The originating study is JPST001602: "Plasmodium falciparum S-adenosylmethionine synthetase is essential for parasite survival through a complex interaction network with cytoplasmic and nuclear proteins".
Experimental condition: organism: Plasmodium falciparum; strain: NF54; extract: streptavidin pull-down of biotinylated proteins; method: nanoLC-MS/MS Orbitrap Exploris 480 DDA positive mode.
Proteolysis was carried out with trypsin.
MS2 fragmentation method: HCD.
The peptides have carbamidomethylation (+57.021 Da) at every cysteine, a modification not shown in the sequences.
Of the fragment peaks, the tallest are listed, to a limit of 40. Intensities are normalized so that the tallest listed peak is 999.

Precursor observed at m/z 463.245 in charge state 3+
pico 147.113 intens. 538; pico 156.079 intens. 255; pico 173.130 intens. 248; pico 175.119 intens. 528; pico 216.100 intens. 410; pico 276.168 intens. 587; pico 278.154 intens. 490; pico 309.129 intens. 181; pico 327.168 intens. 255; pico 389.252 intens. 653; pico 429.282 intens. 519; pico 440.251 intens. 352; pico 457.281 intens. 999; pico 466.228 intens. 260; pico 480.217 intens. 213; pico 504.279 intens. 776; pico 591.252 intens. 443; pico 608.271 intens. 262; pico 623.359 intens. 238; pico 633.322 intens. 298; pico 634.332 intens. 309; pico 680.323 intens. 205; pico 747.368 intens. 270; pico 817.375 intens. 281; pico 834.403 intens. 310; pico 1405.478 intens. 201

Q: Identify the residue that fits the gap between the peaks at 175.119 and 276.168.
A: It works out to 101.049, which fits threonine (T) (residue mass 101.048).

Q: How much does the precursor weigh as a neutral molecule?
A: Neutral mass: 1386.713 Da; formula: (m/z − 1.00728) × 3.

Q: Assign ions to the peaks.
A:
y1 +R 175.119
y2 +T 276.168
y3 +L 389.252
y4 +D 504.279
y5 +E 633.322
y6 +N 747.368
y7 +S 834.403
y8++ +P 466.228
b4 457.281
y7-NH3 817.375
b3-NH3 327.168
b4-NH3 440.251
b6-H2O 623.359
a4 429.282
int. TN 216.100

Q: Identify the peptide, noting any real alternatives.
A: KTNIPSNEDLTR
How sure: near certain, 99%
Other contenders: none in contention